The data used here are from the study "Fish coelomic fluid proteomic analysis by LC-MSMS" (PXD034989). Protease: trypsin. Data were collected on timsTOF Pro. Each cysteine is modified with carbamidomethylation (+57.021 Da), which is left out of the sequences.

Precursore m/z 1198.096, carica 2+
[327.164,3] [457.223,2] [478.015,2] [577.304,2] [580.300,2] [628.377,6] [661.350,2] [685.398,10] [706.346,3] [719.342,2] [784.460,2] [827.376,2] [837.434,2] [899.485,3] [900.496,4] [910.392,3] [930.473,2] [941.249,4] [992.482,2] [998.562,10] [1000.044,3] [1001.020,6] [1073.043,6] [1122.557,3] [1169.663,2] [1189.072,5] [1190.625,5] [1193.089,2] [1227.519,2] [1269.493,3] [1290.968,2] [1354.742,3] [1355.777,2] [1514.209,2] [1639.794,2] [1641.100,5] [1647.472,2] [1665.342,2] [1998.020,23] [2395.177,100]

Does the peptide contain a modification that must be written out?
No reportable modification.

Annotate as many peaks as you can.
PQT internal (327.164) | y6 (628.377) | y7 (685.398) | y8 (784.460) | y9 (899.485) | b7 (910.392) | y10 (998.562) | y19++ (1073.043) | p-H2O++ (1189.072) | b9 (1227.519) | y13 (1354.742) | y18 (1998.020) | p (2395.177)

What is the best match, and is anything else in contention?
SYFPQTWMWGIVDVGPSGLVR
Match probability: 99%

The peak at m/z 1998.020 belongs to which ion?
m/z: 1998.020 | Ion: y18 | Description: the last 18 residues (PQTWMWGIVDVGPSGLVR), charge 1+

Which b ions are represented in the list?
b7 and b9.